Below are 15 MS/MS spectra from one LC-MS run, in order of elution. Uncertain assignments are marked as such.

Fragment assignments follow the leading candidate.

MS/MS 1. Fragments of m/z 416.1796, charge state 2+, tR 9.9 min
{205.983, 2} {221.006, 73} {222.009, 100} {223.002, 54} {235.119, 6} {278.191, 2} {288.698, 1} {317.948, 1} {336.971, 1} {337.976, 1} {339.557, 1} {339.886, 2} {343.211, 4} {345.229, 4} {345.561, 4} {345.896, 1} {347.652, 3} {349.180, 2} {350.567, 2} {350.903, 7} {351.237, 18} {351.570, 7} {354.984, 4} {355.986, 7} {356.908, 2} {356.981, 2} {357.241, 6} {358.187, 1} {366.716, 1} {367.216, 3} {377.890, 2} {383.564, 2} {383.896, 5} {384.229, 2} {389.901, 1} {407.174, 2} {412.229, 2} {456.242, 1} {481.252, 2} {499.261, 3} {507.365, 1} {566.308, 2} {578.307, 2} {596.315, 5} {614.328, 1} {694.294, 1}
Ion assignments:
343.21 y3
694.29 y6
347.65 y6²⁺
235.12 b2
412.23 y4-H3PO4
499.26 y5-H3PO4
596.32 y6-H3PO4
407.17 prec-H2O²⁺
First choice: HPSS[Phospho]PAR
Chance of being right: 0.50
Other possibilities: HPS[Phospho]SPAR (0.40)
Precursor neutral mass: 830.345 Da

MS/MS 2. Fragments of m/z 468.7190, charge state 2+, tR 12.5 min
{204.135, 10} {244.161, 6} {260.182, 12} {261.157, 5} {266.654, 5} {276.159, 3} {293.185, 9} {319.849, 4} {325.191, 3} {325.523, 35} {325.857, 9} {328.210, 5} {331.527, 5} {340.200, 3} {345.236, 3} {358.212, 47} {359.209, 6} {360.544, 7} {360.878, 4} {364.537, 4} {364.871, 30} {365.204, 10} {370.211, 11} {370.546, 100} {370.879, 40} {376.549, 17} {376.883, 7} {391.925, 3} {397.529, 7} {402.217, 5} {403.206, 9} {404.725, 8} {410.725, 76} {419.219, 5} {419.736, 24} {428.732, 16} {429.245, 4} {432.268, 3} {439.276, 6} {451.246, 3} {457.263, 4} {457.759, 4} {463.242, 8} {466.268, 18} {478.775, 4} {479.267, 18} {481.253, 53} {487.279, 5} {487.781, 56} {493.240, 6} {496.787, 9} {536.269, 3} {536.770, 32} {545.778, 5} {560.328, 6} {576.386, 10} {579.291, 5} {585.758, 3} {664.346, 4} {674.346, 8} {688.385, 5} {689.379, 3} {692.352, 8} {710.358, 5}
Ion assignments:
204.14 y2
261.16 y3
358.21 y4
340.20 y4-H2O
481.25 b5-H3PO4
692.35 b8-H3PO4
419.74 prec-H3PO4²⁺
First choice: RGPST[Phospho]PGGK
Chance of being right: 0.70
Other possibilities: RGPS[Phospho]TPGGK (0.30)
Precursor neutral mass: 935.423 Da

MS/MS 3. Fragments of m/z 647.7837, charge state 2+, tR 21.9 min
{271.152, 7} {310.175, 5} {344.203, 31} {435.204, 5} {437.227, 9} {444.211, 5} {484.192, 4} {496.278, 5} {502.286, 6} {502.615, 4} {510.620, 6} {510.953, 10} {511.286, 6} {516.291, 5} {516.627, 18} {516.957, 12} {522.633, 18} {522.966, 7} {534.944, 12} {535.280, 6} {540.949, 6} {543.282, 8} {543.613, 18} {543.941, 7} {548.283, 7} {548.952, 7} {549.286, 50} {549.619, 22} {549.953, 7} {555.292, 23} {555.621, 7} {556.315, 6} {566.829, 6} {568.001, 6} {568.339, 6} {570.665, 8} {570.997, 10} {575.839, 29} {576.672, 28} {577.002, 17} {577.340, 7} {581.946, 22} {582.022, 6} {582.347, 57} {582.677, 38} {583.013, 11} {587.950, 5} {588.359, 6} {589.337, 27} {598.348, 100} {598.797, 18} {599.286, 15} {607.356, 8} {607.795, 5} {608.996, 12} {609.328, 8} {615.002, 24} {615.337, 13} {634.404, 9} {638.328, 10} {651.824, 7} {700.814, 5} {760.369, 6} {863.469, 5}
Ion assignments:
310.18 y2
548.28 y4
760.37 y6
271.15 b2
437.23 b4-H3PO4
444.21 b8-H3PO4²⁺
484.19 b8-H2O²⁺
598.80 prec-H3PO4²⁺
First choice: RNPS[Phospho]PDHTYK
Chance of being right: 0.90
Elemental formula: C52H80N17O20P; Share of listed intensity explained: 7%; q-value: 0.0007; Precursor neutral mass: 1293.553 Da

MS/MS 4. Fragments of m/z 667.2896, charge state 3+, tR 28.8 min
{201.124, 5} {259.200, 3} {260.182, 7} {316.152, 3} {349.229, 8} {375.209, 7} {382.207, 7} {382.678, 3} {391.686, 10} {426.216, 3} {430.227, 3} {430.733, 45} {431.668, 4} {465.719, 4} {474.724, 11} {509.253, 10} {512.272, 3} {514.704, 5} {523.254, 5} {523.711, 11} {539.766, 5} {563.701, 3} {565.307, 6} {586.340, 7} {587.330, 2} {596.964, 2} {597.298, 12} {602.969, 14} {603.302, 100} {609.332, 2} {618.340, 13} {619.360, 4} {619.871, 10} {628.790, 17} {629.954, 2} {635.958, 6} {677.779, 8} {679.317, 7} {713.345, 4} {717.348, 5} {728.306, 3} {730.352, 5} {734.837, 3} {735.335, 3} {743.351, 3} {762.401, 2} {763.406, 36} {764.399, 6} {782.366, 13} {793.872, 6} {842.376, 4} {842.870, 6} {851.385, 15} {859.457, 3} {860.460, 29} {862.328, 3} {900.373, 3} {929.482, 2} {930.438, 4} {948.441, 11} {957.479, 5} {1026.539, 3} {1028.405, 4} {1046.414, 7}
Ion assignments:
677.78 y13²⁺
728.31 y14²⁺
842.87 y16²⁺
900.37 y17²⁺
201.12 b2
316.15 b3
743.35 b7
628.79 b13²⁺
679.32 y14-H3PO4²⁺
793.87 y16-H3PO4²⁺
851.39 y17-H3PO4²⁺
782.37 b8-H2O
First choice: SIDTQTPGGADRGSNNS[Phospho]SR
Chance of being right: 0.30
Other possibilities: SIDTQTPGGADRGSNNSS[Phospho]R (0.30); SIDTQTPGGADRGS[Phospho]NNSSR (0.25); SIDTQT[Phospho]PGGADRGSNNSSR (0.05)
Precursor neutral mass: 1998.847 Da

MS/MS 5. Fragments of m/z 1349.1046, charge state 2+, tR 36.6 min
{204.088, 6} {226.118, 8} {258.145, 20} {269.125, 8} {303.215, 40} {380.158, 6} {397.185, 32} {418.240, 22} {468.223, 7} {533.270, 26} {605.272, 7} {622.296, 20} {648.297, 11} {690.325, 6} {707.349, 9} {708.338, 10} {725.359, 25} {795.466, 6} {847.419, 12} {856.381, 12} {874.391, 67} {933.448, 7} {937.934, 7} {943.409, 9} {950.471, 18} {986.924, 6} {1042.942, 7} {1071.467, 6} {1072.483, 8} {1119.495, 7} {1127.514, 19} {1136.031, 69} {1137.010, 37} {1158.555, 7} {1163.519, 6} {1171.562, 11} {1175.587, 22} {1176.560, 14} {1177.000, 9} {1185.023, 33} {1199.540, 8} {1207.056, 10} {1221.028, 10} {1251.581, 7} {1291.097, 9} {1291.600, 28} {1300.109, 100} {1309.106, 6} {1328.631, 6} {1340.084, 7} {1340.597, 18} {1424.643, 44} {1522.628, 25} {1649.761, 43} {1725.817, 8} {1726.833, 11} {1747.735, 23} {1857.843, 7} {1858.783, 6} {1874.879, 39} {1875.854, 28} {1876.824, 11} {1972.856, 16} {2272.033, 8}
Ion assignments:
303.22 y2
418.24 y3
533.27 y4
648.30 y5
874.39 y7
1522.63 y12
1747.74 y14
1972.86 y16
986.92 y16²⁺
1185.02 y20²⁺
258.15 b3
725.36 b8
950.47 b10
1175.59 b12
856.38 y7-H2O
943.41 y8-H3PO4
1071.47 y9-H3PO4
1199.54 y10-H3PO4
1424.64 y12-H3PO4
1649.76 y14-H3PO4
1874.88 y16-H3PO4
937.93 y16-H3PO4²⁺
1136.03 y20-H3PO4²⁺
1207.06 y22-H3PO4²⁺
707.35 b8-H2O
708.34 b8-NH3
933.45 b10-NH3
1158.56 b12-NH3
1300.11 prec-H3PO4²⁺
1340.60 prec-NH3²⁺
226.12 int. QP
269.13 int. PGN
397.19 int. PGNQ
468.22 int. NQPQ
622.30 int. PGNQPQ
First choice: SVAAPGNQPQPQPQQQS[Phospho]PEDDDRK
Chance of being right: 0.99
Elemental formula: C107H170N35O45P; Share of listed intensity explained: 72%; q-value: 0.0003; Precursor neutral mass: 2696.195 Da

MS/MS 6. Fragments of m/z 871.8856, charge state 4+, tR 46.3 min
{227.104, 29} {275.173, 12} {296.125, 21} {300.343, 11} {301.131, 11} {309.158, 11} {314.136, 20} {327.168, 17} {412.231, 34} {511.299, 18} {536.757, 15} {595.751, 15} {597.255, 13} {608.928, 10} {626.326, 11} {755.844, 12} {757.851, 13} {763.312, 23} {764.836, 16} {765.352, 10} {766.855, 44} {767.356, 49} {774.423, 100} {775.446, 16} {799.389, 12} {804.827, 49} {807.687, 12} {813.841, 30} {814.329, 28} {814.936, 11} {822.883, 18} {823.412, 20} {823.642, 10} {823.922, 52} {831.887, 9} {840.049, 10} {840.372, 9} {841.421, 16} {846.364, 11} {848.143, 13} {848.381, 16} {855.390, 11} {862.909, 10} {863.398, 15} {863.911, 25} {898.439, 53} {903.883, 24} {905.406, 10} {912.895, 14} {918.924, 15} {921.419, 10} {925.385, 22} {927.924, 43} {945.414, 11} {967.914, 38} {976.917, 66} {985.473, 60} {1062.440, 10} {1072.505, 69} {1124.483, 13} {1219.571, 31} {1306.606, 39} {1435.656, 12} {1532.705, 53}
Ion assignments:
275.17 y2
412.23 y3
511.30 y4
626.33 y5
841.42 y7
898.44 y8
985.47 y9
1072.51 y10
536.76 y10²⁺
1219.57 y11
1306.61 y12
1435.66 y13
1532.71 y14
766.86 y14²⁺
925.39 b8
1062.44 b9
595.75 b10²⁺
763.31 b13²⁺
813.84 b14²⁺
912.90 b16²⁺
608.93 b16³⁺
976.92 b17²⁺
823.41 y7-H2O
757.85 y14-H2O²⁺
921.42 y17-NH3²⁺
804.83 b14-H2O²⁺
903.88 b16-H2O²⁺
927.92 b17-H3PO4²⁺
967.91 b17-H2O²⁺
1124.48 b20-H2O²⁺
227.10 int. PE
296.13 int. PES-H2O
309.16 int. PTQ-H2O
314.14 int. PES
327.17 int. PTQ
767.36 y14²⁺ iso1
First choice: RTNSDS[Phospho]ALHQSTM[Oxidation]TPTQPESFSSGSQDVHQK
Chance of being right: 0.40
Other possibilities: RTNS[Phospho]DSALHQSTM[Oxidation]TPTQPESFSSGSQDVHQK (0.40); RT[Phospho]NSDSALHQSTM[Oxidation]TPTQPESFSSGSQDVHQK (0.15)
Precursor neutral mass: 3483.513 Da

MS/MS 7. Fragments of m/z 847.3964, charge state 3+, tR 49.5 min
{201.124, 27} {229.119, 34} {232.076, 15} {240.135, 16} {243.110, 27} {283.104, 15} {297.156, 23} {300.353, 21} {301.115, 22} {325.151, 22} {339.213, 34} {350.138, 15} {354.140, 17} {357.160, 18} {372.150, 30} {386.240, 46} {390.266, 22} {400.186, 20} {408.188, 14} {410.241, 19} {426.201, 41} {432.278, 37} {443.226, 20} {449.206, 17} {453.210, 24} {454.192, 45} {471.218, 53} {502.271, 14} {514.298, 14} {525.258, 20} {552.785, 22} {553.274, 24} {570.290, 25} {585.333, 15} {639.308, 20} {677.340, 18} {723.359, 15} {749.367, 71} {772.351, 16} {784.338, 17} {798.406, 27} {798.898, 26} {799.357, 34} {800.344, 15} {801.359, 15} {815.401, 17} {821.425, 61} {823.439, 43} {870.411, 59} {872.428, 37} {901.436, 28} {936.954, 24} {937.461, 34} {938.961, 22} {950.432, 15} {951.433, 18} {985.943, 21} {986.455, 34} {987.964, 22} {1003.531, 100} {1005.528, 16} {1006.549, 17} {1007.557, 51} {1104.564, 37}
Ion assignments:
386.24 y4
514.30 y6
585.33 y7
1003.53 y11
502.27 y11²⁺
772.35 y16²⁺
870.41 y18²⁺
950.43 y19²⁺
985.94 y20²⁺
229.12 b2
400.19 b4
471.22 b5
570.29 b6
801.36 b8
723.36 y16-H3PO4²⁺
821.43 y18-H3PO4²⁺
901.44 y19-H3PO4²⁺
936.95 y20-H3PO4²⁺
453.21 b5-H2O
454.19 b5-NH3
784.34 b8-NH3
201.12 a2
443.23 a5
240.14 int. APA
243.11 int. GNA
283.10 int. EGN-H2O
297.16 int. AGAP
301.12 int. EGN
357.16 int. C[Carbamidomethyl]PV
372.15 int. EGNA
937.46 y20-H3PO4²⁺ iso1
First choice: VEGNAVAC[Carbamidomethyl]PVSSAQS[Phospho]PPHSAGAPAAK
Chance of being right: 0.75
Other possibilities: VEGNAVAC[Carbamidomethyl]PVSS[Phospho]AQSPPHSAGAPAAK (0.10); VEGNAVAC[Carbamidomethyl]PVS[Phospho]SAQSPPHSAGAPAAK (0.05)
Precursor neutral mass: 2539.167 Da

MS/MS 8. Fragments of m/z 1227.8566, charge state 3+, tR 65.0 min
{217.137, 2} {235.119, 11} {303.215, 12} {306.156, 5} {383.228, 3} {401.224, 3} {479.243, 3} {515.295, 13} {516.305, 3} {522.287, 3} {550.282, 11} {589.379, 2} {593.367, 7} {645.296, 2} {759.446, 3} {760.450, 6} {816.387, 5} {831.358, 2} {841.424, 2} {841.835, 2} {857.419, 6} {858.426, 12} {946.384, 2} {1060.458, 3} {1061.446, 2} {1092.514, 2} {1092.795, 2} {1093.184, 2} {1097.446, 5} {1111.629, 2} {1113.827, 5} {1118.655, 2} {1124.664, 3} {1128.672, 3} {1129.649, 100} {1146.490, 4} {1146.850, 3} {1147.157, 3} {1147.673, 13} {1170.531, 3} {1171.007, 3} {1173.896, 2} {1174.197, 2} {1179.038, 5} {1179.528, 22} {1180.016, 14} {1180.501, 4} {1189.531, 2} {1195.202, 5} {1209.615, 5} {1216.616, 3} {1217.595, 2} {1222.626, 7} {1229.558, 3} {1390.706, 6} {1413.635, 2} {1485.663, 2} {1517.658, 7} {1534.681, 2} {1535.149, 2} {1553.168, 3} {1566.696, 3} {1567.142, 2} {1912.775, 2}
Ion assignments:
303.22 y2
515.30 y4
816.39 y7
1060.46 y9
1146.49 y31³⁺
479.24 b4
550.28 b5
1390.71 b13
841.84 y15-H3PO4²⁺
1097.45 y20-H3PO4²⁺
1517.66 y28-H3PO4²⁺
1553.17 y29-H3PO4²⁺
857.42 b16-H2O²⁺
1535.15 b29-H3PO4²⁺
217.14 a2
522.29 a5
1195.20 prec-H3PO4³⁺
306.16 int. PHA
First choice: MLPHAPGVQM[Oxidation]QAIPEDAVHEDS[Phospho]GDEDGEDPDKR
Chance of being right: 0.90
Elemental formula: C148H230N43O61PS2; Share of listed intensity explained: 25%; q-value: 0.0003; Precursor neutral mass: 3680.548 Da

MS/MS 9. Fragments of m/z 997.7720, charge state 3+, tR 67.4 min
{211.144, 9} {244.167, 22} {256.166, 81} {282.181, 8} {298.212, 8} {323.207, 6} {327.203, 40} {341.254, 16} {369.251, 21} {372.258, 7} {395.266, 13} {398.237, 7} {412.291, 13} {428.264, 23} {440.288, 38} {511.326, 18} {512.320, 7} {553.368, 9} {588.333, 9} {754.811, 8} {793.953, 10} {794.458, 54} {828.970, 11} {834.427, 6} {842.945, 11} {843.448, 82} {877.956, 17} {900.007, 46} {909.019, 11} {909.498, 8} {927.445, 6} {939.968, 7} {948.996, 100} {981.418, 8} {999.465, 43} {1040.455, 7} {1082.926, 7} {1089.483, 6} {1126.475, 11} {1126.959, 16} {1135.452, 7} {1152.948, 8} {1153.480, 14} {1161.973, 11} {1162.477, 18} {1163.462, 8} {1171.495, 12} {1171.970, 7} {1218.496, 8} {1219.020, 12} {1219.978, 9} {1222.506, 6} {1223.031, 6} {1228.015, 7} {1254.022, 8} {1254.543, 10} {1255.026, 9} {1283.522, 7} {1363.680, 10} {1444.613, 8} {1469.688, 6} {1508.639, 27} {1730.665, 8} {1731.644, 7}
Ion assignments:
244.17 y2
372.26 y3
588.33 y5
1153.48 y9
1508.64 y12
754.81 y12²⁺
1219.98 y21²⁺
256.17 b3
369.25 b4
440.29 b5
553.37 b6
1089.48 y9-CH4SO
1135.45 y20-H3PO4²⁺
909.50 b10-H2O
341.25 a4
412.29 a5
298.21 int. LAL
327.20 int. AALA
First choice: LAALALASSENSSST[Phospho]PEEC[Carbamidomethyl]EEM[Oxidation]SEKPK
Chance of being right: 0.25
Other possibilities: LAALALAS[Phospho]SENSSSTPEEC[Carbamidomethyl]EEM[Oxidation]SEKPK (0.15); LAALALASSENSSS[Phospho]TPEEC[Carbamidomethyl]EEM[Oxidation]SEKPK (0.10); LAALALASSENSS[Phospho]STPEEC[Carbamidomethyl]EEM[Oxidation]SEKPK (0.10)
Precursor neutral mass: 2990.294 Da

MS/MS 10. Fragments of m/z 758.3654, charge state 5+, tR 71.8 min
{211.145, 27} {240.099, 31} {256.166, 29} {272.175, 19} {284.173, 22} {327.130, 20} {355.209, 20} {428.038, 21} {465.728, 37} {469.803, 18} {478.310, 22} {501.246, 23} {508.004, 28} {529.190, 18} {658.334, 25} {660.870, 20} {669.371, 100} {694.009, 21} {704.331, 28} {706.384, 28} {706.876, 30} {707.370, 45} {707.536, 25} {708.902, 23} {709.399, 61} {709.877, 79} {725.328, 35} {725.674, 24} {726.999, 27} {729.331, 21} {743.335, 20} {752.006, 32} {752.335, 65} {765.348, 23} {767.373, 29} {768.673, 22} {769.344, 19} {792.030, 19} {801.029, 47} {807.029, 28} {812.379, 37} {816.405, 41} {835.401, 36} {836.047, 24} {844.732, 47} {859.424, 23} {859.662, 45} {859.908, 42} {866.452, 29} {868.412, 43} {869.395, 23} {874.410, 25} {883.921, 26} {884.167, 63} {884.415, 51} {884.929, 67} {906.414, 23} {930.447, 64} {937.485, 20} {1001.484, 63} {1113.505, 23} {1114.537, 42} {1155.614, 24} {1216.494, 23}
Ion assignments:
284.17 y2
355.21 y3
669.37 y7
816.41 y8
930.45 y9
465.73 y9²⁺
1001.48 y10
501.25 y10²⁺
256.17 b3
866.45 y9-CH4SO
937.49 y10-CH4SO
First choice: AAIPPPVYEEQDRPRS[Phospho]PTGPSNSFLANM[Oxidation]GGTVAHK
Chance of being right: 0.55
Other possibilities: AAIPPPVYEEQDRPRSPTGPS[Phospho]NSFLANM[Oxidation]GGTVAHK (0.10); AAIPPPVYEEQDRPRSPTGPSNS[Phospho]FLANM[Oxidation]GGTVAHK (0.10); AAIPPPVYEEQDRPRSPT[Phospho]GPSNSFLANM[Oxidation]GGTVAHK (0.10)
Precursor neutral mass: 3786.791 Da

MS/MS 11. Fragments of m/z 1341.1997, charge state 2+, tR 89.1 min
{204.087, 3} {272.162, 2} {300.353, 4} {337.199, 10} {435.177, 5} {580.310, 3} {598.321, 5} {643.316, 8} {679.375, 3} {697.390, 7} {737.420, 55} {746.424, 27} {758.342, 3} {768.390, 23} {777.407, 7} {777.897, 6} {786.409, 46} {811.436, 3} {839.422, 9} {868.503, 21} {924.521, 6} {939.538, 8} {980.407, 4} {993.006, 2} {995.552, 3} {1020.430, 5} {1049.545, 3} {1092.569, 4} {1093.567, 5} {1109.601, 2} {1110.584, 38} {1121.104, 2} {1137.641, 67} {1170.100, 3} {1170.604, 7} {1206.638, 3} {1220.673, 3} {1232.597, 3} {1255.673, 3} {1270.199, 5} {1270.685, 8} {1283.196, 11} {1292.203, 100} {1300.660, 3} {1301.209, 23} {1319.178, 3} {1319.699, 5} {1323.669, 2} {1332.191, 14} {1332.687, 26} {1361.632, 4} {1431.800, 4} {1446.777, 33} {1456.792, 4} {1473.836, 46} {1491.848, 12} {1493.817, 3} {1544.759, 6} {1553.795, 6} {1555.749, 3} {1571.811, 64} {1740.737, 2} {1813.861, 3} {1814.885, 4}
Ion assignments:
868.50 y9
939.54 y10
1137.64 y12
1571.81 y15
786.41 y15²⁺
993.01 y19²⁺
1170.10 y23²⁺
272.16 b3
598.32 b7
697.39 b8
811.44 b9
924.52 b10
995.55 b11
1110.58 b12
1544.76 b15
1220.67 y13-H3PO4
1473.84 y15-H3PO4
1553.80 y15-H2O
737.42 y15-H3PO4²⁺
777.41 y15-H2O²⁺
777.90 y15-NH3²⁺
1121.10 y23-H3PO4²⁺
580.31 b7-H2O
679.38 b8-H2O
1092.57 b12-H2O
1446.78 b15-H3PO4
1292.20 prec-H3PO4²⁺
1332.19 prec-H2O²⁺
1332.69 prec-NH3²⁺
435.18 int. PRT[Phospho]
1093.57 b12-H2O iso1
1170.60 y23²⁺ iso1
First choice: TAVAPSAVNLADPRT[Phospho]PTAPAVNLAGAR
Chance of being right: 0.90
Elemental formula: C112H190N35O39P; Share of listed intensity explained: 74%; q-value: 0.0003; Precursor neutral mass: 2680.385 Da

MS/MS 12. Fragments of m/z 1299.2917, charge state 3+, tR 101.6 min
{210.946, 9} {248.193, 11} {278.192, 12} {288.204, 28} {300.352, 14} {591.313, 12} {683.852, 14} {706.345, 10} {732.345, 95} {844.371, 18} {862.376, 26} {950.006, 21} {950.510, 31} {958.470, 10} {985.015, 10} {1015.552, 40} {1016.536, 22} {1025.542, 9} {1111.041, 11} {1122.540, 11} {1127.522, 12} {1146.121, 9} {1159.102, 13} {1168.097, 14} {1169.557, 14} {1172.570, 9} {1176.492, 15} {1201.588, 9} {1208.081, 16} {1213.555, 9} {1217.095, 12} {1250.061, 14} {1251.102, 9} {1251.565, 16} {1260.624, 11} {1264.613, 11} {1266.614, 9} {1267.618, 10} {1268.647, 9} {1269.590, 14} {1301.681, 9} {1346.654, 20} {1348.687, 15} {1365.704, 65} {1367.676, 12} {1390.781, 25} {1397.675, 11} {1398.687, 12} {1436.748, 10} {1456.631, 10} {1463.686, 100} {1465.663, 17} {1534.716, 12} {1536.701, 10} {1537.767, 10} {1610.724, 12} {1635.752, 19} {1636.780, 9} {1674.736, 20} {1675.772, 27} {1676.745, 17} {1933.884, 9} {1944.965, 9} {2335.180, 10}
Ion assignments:
288.20 y2
591.31 y5
706.35 y6
1015.55 y9
1269.59 y11
1463.69 y13
732.35 y13²⁺
1534.72 y14
1635.75 y15
1944.97 y18
862.38 b8
1217.10 b23²⁺
1251.57 y11-H2O
1268.65 y12-H3PO4
1365.70 y13-H3PO4
1436.75 y14-H3PO4
1537.77 y15-H3PO4
844.37 b8-H2O
1933.88 b18-H2O
1122.54 b21-NH3²⁺
1172.57 b22-H2O²⁺
2335.18 b23-H3PO4
1168.10 b23-H3PO4²⁺
1208.08 b23-H2O²⁺
1266.61 prec-H3PO4³⁺
First choice: ESTEASKEPS[Phospho]PTKTPTISPVITAPPSS[Phospho]PVLDTSDIR
Chance of being right: 0.30
Other possibilities: ESTEASKEPSPTKT[Phospho]PTISPVITAPPSS[Phospho]PVLDTSDIR (0.20); ESTEASKEPSPTKTPTIS[Phospho]PVITAPPSS[Phospho]PVLDTSDIR (0.15)
Precursor neutral mass: 3894.853 Da

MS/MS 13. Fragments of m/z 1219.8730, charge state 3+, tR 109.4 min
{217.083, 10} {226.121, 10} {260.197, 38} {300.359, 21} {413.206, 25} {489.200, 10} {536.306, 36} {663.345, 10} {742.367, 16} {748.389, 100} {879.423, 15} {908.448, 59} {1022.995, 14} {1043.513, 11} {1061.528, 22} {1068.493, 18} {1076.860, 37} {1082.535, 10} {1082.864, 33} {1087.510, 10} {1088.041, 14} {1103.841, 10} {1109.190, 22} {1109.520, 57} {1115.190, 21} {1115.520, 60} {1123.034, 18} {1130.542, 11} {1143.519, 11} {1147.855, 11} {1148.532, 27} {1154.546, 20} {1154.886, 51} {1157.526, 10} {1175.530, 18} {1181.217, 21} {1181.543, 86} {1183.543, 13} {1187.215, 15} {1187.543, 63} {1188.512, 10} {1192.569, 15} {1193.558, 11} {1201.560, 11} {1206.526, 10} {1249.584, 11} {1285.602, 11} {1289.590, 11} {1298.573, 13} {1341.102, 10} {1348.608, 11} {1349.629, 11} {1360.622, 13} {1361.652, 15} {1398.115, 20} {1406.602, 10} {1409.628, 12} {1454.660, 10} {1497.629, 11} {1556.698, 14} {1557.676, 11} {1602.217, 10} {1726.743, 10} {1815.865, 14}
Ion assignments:
260.20 y2
536.31 y4
748.39 y6
1815.87 y15
908.45 y15²⁺
1023.00 y17²⁺
1087.51 y18²⁺
1123.03 y19²⁺
1206.53 y20²⁺
217.08 b2
742.37 b7
879.42 b8
1398.12 b24²⁺
1130.54 y9-H2O
1157.53 y20-H3PO4²⁺
1341.10 y23-H3PO4²⁺
1409.63 y24-H3PO4²⁺
1061.53 b10-H3PO4
1406.60 b25-H3PO4²⁺
1187.22 prec-H3PO4³⁺
413.21 int. DPSL
489.20 int. PDFE
663.35 int. PSLDLH
First choice: TDPSLDLHS[Phospho]LSS[Phospho]AETQPAQEELREDPDFEIK
Chance of being right: 0.50
Other possibilities: TDPSLDLHS[Phospho]LS[Phospho]SAETQPAQEELREDPDFEIK (0.25); TDPSLDLHSLS[Phospho]S[Phospho]AETQPAQEELREDPDFEIK (0.15)
Precursor neutral mass: 3656.597 Da

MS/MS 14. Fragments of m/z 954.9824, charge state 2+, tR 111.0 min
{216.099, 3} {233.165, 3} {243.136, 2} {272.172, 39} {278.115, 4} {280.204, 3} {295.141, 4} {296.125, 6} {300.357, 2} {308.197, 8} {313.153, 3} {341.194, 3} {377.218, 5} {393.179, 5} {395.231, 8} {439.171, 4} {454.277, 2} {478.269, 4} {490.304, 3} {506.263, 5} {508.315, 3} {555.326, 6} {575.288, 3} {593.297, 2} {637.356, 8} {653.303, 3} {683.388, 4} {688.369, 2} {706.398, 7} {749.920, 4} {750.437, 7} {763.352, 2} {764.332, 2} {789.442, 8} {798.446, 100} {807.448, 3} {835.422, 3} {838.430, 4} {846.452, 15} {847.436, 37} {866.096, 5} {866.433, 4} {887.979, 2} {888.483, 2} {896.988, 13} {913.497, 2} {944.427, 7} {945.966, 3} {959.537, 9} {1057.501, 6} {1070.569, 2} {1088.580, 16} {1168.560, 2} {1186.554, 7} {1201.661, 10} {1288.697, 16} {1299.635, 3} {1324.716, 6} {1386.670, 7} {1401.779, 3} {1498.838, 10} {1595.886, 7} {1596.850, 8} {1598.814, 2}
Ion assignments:
272.17 y2
439.17 y3
653.30 y5
944.43 y7
1057.50 y8
1186.55 y9
1299.64 y10
1386.67 y11
847.44 y14²⁺
216.10 b2
313.15 b3
341.19 y3-H3PO4
454.28 y4-H3PO4
555.33 y5-H3PO4
683.39 y6-H3PO4
763.35 y6-H2O
764.33 y6-NH3
846.45 y7-H3PO4
959.54 y8-H3PO4
1088.58 y9-H3PO4
1201.66 y10-H3PO4
1288.70 y11-H3PO4
1401.78 y12-H3PO4
1498.84 y13-H3PO4
749.92 y13-H3PO4²⁺
1595.89 y14-H3PO4
798.45 y14-H3PO4²⁺
838.43 y14-H2O²⁺
295.14 b3-H2O
296.13 b3-NH3
393.18 b4-NH3
506.26 b5-NH3
593.30 b6-NH3
835.42 b8-NH3
945.97 prec-H2O²⁺
243.14 int. LE
308.20 int. PPL
395.23 int. SPPL
508.32 int. PPLSL
637.36 int. PPLSLE
First choice: QSPPLSLEIYQTLS[Phospho]PR
Chance of being right: 0.99
Elemental formula: C82H134N21O29P; Share of listed intensity explained: 79%; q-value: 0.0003; Precursor neutral mass: 1907.950 Da

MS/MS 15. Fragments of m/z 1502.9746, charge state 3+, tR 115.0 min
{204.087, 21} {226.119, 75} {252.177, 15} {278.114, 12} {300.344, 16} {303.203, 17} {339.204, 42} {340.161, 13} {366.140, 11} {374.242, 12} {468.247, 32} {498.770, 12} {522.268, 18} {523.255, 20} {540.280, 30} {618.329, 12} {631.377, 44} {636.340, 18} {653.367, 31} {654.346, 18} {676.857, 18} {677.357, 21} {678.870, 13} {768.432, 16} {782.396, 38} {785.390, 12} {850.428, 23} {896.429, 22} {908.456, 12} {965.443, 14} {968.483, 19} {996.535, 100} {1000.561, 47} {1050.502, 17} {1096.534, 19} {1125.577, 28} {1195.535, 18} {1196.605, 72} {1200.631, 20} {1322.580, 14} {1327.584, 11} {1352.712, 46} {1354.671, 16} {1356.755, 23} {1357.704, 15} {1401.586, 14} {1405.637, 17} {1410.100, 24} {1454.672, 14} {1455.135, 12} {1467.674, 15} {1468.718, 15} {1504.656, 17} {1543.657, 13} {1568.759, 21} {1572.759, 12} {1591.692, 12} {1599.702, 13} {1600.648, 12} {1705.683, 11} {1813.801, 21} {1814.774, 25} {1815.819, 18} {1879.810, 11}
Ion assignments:
303.20 y3
374.24 y4
631.38 y7
768.43 y8
996.54 y10
498.77 y10²⁺
1125.58 y11
1196.61 y12
1352.71 y14
676.86 y14²⁺
1568.76 y16
1195.54 y23²⁺
540.28 b5
653.37 b6
782.40 b7
968.48 b8
1096.53 b9
1591.69 b13
522.27 b5-H2O
523.26 b5-NH3
636.34 b6-NH3
226.12 int. PQ
339.20 int. PQI
340.16 int. NPQ
468.25 int. PQIE
677.36 y14²⁺ iso1
First choice: LSNPQIEWQNS[Phospho]TIDS[Phospho]EDGEQFDNMTDGVAEPMHGSLAGVK
Chance of being right: 0.50
Other possibilities: LSNPQIEWQNST[Phospho]IDS[Phospho]EDGEQFDNMTDGVAEPMHGSLAGVK (0.20); LSNPQIEWQNS[Phospho]T[Phospho]IDSEDGEQFDNMTDGVAEPMHGSLAGVK (0.15)
Precursor neutral mass: 4505.902 Da

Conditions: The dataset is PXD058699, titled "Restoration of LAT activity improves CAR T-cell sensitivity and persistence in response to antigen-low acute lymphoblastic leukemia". Species: Homo sapiens. Experimental condition: strain: Jurkat (CD22BBz CAR clone) co-incubated with NALM6; material: cells; time: 15 min co-incubation; extract: phosphopeptides (TiO2 and Fe-NTA enrichment); fraction: high pH fraction 11. Protease for the digest: trypsin. Note that the data were acquired on Q Exactive HF-X with HCD fragmentation.